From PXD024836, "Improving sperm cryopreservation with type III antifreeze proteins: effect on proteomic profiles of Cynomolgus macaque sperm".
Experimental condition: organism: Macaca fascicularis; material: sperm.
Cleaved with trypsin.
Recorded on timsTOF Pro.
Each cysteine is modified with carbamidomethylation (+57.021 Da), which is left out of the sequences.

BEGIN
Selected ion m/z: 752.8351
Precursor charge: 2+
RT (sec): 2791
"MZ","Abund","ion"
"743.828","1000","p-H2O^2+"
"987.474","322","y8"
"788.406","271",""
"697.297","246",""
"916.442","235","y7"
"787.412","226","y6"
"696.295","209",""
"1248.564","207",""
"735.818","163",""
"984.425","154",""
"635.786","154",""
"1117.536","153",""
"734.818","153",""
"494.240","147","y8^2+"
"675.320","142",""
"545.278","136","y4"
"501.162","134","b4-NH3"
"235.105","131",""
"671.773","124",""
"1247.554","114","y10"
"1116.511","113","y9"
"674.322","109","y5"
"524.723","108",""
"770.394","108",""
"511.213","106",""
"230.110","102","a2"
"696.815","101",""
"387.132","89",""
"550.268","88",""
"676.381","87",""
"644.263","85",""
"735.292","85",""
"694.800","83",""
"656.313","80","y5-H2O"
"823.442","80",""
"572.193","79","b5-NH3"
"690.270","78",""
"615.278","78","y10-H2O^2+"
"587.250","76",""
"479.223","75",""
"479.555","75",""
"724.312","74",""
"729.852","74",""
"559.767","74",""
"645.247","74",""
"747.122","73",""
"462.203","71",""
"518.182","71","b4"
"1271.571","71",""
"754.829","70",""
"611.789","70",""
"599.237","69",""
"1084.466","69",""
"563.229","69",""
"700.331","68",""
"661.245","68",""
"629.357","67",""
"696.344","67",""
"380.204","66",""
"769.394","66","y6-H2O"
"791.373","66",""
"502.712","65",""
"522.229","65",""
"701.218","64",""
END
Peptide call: QEMEAELENFHK (secure)
Theoretical neutral mass: 1503.6664 Da; Matched intensity: 38%; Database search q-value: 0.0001; Termini: one end was not made by the enzyme